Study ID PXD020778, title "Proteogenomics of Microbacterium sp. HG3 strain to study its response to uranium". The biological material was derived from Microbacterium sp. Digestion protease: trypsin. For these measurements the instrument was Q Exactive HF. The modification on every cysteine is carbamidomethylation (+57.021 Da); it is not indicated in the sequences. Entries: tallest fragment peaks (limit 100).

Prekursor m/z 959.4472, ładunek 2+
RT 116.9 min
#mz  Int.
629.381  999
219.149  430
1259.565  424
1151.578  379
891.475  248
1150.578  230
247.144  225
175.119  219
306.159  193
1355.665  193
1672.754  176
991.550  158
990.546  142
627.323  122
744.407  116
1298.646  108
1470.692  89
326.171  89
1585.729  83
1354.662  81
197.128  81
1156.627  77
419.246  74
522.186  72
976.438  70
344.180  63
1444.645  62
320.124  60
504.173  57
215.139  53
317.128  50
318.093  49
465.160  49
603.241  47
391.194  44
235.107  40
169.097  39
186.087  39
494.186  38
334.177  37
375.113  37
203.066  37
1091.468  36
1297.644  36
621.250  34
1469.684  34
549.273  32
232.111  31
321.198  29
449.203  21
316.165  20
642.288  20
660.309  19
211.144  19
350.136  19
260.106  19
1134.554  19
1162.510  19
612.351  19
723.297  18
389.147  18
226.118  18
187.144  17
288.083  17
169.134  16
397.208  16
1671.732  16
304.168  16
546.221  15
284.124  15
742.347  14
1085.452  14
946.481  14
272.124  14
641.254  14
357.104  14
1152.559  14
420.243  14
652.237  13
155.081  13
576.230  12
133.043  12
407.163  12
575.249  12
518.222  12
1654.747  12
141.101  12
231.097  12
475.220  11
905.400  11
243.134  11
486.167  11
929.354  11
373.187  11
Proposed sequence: VFSDDGFCVFDPLIMR (99%)
Modifications: only the fixed ones
Calculated mass: 1916.8801 Da
Error: -0.1 ppm
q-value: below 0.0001
Neutral mass: 1916.880 Da
Order not fixed by the main ion series: V1-F2, P12-L13
Assigned peaks:
immonium C(cam)	133.043
y1	175.119
internal SD	203.066
internal PL	211.144
a2	219.149
internal CV-CO	232.111
internal FS	235.107
b2	247.144
internal CV	260.106
internal DDG	288.083
y2	306.159
b3-H2O	316.165
internal SDD	318.093
internal DGF	320.124
internal DPL	326.171
b3	334.177
internal FSD	350.136
internal SDDG	375.113
y3	419.246
b4	449.203
internal FSDD	465.160
b5-H2O	546.221
b6-H2O	603.241
y5-NH3	612.351
b6	621.250
y5	629.381
y6	744.407
y7	891.475
y8	990.546
y8 iso1	991.550
y9	1150.578
y10	1297.644
y11	1354.662
y12	1469.684